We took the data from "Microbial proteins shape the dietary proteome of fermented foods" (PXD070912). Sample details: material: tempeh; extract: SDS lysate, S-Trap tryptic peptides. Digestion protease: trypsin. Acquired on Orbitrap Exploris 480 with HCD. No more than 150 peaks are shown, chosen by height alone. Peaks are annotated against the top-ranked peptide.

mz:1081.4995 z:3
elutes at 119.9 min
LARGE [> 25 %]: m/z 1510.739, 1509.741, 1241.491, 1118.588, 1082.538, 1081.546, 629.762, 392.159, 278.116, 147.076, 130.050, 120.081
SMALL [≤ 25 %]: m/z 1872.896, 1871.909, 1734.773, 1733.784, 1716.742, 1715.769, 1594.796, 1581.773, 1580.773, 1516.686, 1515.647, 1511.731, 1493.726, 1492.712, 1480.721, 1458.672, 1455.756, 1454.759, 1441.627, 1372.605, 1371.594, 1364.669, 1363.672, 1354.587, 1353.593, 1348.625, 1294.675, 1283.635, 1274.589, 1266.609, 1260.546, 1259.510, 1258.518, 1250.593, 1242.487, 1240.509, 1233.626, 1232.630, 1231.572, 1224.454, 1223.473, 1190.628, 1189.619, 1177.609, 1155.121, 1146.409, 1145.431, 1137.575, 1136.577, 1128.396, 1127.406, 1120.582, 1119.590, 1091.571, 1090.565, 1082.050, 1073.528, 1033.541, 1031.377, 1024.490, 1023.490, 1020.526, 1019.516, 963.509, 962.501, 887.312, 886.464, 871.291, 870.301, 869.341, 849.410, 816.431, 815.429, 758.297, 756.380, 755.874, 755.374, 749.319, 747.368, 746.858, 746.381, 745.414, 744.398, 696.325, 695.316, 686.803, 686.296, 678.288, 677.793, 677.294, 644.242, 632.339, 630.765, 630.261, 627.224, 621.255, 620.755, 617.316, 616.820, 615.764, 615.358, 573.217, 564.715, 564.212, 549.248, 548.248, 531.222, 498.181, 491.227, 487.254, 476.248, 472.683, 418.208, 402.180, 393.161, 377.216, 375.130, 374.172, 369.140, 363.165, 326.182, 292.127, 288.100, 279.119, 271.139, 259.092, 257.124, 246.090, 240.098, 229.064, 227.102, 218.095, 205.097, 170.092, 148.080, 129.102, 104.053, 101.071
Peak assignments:
101.071,a1
104.053,imm. M
120.081,imm. F
130.050,y1-NH3
147.076,y1
148.080,y1 M+1
205.097,int. GF
218.095,int. NM-CO
227.102,int. PE
240.098,b2-NH3
246.090,int. NM
257.124,b2
259.092,int. EE
271.139,int. GVN
278.116,y2
279.119,y2 M+1
292.127,int. SGF
363.165,int. SGFA
369.140,b3-NH3
374.172,int. PEF
375.130,y3-NH3
392.159,y3
393.161,y3 M+1
402.180,int. GVNM
418.208,int. FGVN
476.248,int. KEAF
487.254,int. PEFL
491.227,y4
498.181,b4-NH3
531.222,y5-NH3
548.248,y5
549.248,y5 M+1
627.224,b5-NH3
644.242,b5
678.288,y6-NH3
695.316,y6
696.325,y6 M+1
746.858,y13-NH3++
749.319,y7-NH3
755.374,y13++
755.874,y13++ M+1
756.380,y13++ M+2
758.297,b6
870.301,b7-NH3
1023.490,y9
1024.490,y9 M+1
1031.377,b9
1127.406,b10-H2O
1136.577,y10
1137.575,y10 M+1
1145.431,b10
1240.509,b11-H2O
1241.491,b11-NH3
1242.487,b11-NH3 M+1
1258.518,b11
1274.589,b23++
1283.635,y11
1353.593,b12-H2O
1354.587,b12-NH3
1371.594,b12
1372.605,b12 M+1
1492.712,y13-NH3
1493.726,y13-NH3 M+1
1509.741,y13
1510.739,y13 M+1
1511.731,y13 M+2
1515.647,b14
1580.773,y14
1581.773,y14 M+1
1716.742,b16-NH3
1871.909,y17
1872.896,y17 M+1
Putative IDs:
  QQEEENEGSNILSGFAPEFLKEAFGVNMQ: firm, 99%
PTMs: none | Elemental formula: C141H212N36O50S | Theoretical neutral mass: 3241.4874 Da | Measured neutral mass: 3241.477 Da